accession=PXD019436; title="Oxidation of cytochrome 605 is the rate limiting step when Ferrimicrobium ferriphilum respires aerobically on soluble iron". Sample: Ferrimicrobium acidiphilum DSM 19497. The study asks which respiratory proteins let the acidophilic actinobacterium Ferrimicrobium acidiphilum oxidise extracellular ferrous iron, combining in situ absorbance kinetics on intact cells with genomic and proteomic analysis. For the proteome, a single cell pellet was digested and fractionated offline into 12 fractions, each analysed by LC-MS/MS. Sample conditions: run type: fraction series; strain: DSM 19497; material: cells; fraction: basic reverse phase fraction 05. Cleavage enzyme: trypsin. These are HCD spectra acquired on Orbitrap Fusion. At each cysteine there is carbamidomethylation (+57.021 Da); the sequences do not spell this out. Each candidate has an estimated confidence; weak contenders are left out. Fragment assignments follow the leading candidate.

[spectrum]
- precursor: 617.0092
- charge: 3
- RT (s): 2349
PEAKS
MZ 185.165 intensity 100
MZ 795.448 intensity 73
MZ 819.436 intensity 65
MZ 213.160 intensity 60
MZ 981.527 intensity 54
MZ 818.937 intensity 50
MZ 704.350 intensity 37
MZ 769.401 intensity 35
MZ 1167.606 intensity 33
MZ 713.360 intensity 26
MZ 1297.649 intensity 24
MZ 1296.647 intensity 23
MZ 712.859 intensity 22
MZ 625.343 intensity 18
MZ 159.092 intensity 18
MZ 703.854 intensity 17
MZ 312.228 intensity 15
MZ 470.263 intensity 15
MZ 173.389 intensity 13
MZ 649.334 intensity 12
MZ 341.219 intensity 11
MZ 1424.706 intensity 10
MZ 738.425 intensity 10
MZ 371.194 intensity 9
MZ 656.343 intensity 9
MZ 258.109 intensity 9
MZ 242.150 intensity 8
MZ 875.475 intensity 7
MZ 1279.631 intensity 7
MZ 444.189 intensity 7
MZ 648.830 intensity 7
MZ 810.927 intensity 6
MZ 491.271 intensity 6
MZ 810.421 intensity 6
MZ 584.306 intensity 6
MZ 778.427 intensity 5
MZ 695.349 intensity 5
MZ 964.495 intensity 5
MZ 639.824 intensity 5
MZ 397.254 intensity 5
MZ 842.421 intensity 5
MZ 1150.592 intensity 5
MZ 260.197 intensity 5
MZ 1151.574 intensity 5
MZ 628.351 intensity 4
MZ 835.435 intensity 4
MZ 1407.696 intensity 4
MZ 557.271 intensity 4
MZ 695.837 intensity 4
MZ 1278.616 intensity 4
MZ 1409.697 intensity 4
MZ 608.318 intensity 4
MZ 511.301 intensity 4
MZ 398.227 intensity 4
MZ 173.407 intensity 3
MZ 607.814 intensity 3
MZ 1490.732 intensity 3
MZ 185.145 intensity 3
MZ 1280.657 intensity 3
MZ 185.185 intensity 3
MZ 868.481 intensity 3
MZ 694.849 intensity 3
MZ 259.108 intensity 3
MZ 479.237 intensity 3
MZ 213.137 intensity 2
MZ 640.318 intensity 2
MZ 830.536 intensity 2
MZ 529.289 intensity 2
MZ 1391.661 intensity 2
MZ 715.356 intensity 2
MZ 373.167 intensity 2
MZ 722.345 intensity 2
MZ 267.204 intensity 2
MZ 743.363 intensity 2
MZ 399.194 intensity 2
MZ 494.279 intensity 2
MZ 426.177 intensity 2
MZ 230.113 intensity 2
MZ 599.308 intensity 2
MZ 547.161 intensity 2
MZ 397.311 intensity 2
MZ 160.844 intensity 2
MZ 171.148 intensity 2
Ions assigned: none
Leading candidate: no confident match